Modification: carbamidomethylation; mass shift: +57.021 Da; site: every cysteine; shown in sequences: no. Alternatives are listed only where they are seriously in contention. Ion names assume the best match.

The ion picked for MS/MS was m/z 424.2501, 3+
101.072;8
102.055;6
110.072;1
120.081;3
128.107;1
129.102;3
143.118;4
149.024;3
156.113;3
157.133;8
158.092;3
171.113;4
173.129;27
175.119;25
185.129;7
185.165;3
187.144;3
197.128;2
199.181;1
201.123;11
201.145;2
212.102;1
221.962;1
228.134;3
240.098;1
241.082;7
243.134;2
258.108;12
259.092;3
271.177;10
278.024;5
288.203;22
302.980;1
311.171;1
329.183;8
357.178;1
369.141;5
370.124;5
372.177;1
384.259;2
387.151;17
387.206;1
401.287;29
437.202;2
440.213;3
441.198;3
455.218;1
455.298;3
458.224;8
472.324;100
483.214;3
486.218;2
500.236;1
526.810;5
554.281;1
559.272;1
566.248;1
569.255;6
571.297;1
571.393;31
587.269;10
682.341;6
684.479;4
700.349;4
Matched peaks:
175.119,y1 +R
288.203,y2 +L
401.287,y3 +L
201.145,y3^2
472.324,y4 +A
571.393,y5 +V
684.479,y6 +L
201.123,b2 +TV
329.183,b3 +Q
458.224,b4 +E
587.269,b5 +E
700.349,b6 +L
158.092,y1-NH3
271.177,y2-NH3
384.259,y3-NH3
455.298,y4-NH3
526.810,y9-H2O^2
311.171,b3-H2O
440.213,b4-H2O
441.198,b4-NH3
569.255,b5-H2O
682.341,b6-H2O
173.129,a2
559.272,a5
143.118,int VA-CO
157.133,int AL-CO
171.113,int VA
185.129,int AL
228.134,int VQ
240.098,int QE-H2O
241.082,int EE-H2O
243.134,int EL
258.108,int QE
259.092,int EE
357.178,int VQE
369.141,int QEE-H2O
372.177,int EEL
387.151,int QEE
486.218,int VQEE
500.236,int QEEL
101.072,imm(Q)
102.055,imm(E)
Top candidate: TVQEELVALLR
Probability correct: 0.99
Mods: none
Mass error: -0.6 ppm
Matched intensity: 89%
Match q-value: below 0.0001
Source protein: NDP-hexose 3-C-methyltransferase protein (FRAAL6253, Q0RCE9)
Taxon: Frankia alni
Stretches of unproven order: T1-V2

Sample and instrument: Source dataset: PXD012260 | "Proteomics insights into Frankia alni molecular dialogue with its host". The sample comes from Frankia alni ACN14a. The proteins were cleaved with trypsin. The mass spectrometer was Q Exactive.